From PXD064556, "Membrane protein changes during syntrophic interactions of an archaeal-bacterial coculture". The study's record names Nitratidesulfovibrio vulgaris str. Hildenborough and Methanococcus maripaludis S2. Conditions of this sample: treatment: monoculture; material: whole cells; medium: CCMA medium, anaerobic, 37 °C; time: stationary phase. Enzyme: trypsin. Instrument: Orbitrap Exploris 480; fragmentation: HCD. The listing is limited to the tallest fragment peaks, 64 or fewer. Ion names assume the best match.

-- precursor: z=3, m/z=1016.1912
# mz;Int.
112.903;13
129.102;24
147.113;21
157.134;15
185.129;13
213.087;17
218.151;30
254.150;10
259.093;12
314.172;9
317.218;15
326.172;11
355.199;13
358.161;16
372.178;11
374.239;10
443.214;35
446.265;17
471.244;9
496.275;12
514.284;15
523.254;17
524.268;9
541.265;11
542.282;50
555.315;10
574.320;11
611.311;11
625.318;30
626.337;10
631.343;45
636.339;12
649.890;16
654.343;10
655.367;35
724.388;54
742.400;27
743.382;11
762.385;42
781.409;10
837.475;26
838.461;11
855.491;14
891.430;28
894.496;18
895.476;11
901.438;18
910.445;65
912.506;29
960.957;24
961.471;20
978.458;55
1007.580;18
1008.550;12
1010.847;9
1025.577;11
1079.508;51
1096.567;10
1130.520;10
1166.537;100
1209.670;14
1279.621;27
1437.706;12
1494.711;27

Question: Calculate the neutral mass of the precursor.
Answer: 3045.552 Da, the result of (m/z minus 1.00728) times 3.

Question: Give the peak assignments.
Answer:
y1-H2O 129.10
y1 147.11
a2 157.13
b2 185.13
internal PD 213.09
y2 218.15
internal EE 259.09
b3 314.17
y3 317.22
internal PDL 326.17
internal EEV 358.16
internal LEE 372.18
b4 443.21
y4 446.27
internal LEEV 471.24
b5-H2O 524.27
internal PDLGGT 541.27
b5 542.28
y5 574.32
y6 631.34
b6 655.37
b7-H2O 724.39
b7 742.40
y7 762.39
b8-H2O 837.48
b8 855.49
y8 891.43
b9-H2O 894.50
y18-H2O++ 901.44
y18++ 910.45
b9 912.51
y19++ 960.96
y9 978.46
b10-H2O 1007.58
y10 1079.51
y11 1166.54
b12-H2O 1209.67
y12 1279.62
y14 1437.71
y15 1494.71

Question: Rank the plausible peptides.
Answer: ALEEVLSLGLTTPDLGGTLSTSEMGQEVAK, probability 99%

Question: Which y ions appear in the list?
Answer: y1, y2, y3, y4, y5, y6, y7, y8, y9, y10, y11, y12, y14, y15, y18 and y19.

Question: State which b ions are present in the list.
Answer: b2, b3, b4, b5, b6, b7, b8 and b9.